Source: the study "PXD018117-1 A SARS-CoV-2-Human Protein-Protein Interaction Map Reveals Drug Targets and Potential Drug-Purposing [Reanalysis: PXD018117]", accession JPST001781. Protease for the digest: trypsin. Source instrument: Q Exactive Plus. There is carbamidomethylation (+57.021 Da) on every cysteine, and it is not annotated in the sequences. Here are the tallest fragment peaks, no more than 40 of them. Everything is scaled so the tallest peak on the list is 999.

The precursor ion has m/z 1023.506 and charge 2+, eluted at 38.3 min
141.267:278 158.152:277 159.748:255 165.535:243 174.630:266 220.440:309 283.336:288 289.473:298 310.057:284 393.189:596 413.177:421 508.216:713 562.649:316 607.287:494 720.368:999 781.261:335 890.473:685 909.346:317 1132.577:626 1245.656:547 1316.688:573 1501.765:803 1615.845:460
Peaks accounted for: y_3 +MSR = 393.189 | y_4 +D = 508.216 | y_5 +V = 607.287 | y_6 +I = 720.368 | y_8 +GI = 890.473 | y_10 +NQ = 1132.577 | y_11 +L = 1245.656 | y_12 +A = 1316.688 | y_14 +GQ = 1501.765 | b_6-H2O = 413.177
Best match: GGGTGTNGQALNQGIIVDMSR
P(correct): 0.99
Also possible: -
Molecular formula: C82H140N28O31S
Monoisotopic mass: 2044.9960 Da
Bond coverage: 9 of 20
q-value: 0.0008
Precursor neutral mass: 2044.997 Da